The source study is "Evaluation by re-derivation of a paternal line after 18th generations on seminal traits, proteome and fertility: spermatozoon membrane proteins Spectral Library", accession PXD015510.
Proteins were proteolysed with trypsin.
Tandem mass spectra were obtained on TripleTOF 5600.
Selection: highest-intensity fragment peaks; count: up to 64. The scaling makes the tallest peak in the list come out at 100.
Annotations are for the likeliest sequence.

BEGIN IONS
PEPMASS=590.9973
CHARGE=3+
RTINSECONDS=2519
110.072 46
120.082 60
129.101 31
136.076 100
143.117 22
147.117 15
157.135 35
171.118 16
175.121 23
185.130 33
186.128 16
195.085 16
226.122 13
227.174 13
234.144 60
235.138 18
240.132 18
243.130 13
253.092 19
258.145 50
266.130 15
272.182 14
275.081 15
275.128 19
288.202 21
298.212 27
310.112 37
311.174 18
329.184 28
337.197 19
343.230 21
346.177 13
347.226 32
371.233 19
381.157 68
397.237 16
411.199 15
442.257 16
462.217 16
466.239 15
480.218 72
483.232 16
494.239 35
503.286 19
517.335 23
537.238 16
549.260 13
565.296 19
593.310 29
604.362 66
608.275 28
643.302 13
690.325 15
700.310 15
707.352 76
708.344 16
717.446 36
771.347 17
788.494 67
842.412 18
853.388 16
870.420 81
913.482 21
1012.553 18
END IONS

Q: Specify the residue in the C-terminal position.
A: K, that is, lysine.

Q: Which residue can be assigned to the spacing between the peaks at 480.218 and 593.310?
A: It works out to 113.092, which fits leucine or isoleucine (L/I) (residue mass 113.084).

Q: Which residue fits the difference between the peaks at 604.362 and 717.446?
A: Delta = 113.084; match: leucine or isoleucine (L/I) (residue mass 113.084).

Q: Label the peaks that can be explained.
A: 234.14: y_2, 347.23: y_3, 517.34: y_5, 604.36: y_6, 717.45: y_7, 788.49: y_8, 480.22: b_5, 593.31: b_6, 707.35: b_7, 870.42: b_8, 129.10: y_1-H2O, 462.22: b_5-H2O, 690.33: b_7-NH3, 853.39: b_8-NH3, 143.12: a_2, 842.41: a_8, 227.17: int. IL, 240.13: int. LSG-H2O, 253.09: int. HD, 258.15: int. LSG, 298.21: int. LAL, 310.11: int. GHD, 329.18: int. ALSG, 110.07: Imm-H, 136.08: Imm-Y

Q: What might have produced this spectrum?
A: VAGHDINYLALSGILSK
Confidence: 99%
Next best: none

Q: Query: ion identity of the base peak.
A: For m/z 136.076, the assignment is Imm-Y: the immonium ion of tyrosine.

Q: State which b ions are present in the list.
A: b5, b6, b7 and b8.

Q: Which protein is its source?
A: Solute carrier family 45 member 2 (SLC45A2, A0A5F9CBK2), residues 119 to 135.